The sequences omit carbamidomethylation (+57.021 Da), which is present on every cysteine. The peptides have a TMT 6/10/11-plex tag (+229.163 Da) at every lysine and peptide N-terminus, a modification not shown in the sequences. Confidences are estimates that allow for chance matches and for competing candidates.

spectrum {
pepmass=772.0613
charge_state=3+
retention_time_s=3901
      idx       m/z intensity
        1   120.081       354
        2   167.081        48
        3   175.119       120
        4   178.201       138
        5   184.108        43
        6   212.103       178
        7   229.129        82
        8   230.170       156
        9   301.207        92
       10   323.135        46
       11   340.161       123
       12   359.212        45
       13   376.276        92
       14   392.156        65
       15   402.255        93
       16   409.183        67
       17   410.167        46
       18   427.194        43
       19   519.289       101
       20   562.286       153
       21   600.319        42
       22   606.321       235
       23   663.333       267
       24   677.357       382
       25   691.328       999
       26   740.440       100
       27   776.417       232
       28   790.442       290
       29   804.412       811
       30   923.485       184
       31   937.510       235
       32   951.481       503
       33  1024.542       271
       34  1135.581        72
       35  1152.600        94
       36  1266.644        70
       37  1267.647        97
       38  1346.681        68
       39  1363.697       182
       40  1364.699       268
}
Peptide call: ATCELFPNQSFLASGSSIR (99%)
Monoisotopic mass: 2313.1626 Da
Share of listed intensity explained: 90%
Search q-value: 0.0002
Source protein: Septin-10 (Septin10, Q8C650)
Location: 398-416
Species: Mus musculus
Observed mass: 2313.162 Da
Order not shown by the fragments: G15-I18
Fragment ions: b_4 691.328; b_5 804.412; b_6 951.481; y_7 677.357; Imm-F 120.081; y_8 790.442; y_10 1024.542; y_13 M+1 1364.699; a_4 663.333; y_9 937.510; y_6 606.321; a_5 776.417; a_6 923.485; y_13 1363.697; internal PN 212.103; intact tag 230.170; b_3 562.286; internal PNQ 340.161; y_1 175.119; y_5 519.289; y_12 M+1 1267.647; y_11 1152.600; b_2 402.255; b_1 301.207; y_11-NH3 1135.581; y_12 1266.644; y_13-NH3 1346.681; internal PN-CO 184.108; internal PNQS 427.194

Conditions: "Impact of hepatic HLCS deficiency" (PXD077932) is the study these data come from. The material is from Mus musculus. Conditions of this sample: run type: fraction series; material: liver; genotype: Hlcs floxed; time: 24 h fasted; tmt mix: eGFP-injected control and iCre-injected Hlcs liver knockout; fraction: 6. Enzymatic digestion was performed using trypsin. Run on Orbitrap Fusion Lumos, fragmented with HCD.